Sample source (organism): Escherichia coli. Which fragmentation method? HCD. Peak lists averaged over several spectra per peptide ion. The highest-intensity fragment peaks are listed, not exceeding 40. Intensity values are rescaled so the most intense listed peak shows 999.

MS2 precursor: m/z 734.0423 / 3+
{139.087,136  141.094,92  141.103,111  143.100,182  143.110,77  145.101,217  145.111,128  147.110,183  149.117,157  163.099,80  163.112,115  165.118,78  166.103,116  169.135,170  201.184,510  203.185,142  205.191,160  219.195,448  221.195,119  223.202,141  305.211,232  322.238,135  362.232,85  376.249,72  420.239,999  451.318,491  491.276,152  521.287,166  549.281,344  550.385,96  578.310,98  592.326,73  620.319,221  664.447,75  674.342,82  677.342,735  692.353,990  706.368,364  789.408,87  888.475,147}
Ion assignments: 451.318 y1 +K(itraq8), 550.385 y2 +V, 706.368 y10++, 362.232 b1 +(itraq8)-G, 491.276 b2 +E, 578.310 b3 +S, 692.353 b4 +N, 789.408 b5 +P, 888.475 b6 +V, 674.342 b4-H2O, 305.211 intact tag
Candidate: (itraq8)-GESNPVTGNTC(cam)DNVK(itraq8) (very strong)
Chemical formula: C76[13C]14H150N26[15N]2O33S
Monoisotopic mass: 2199.1051 Da
Explained intensity: 31%
Species: Escherichia coli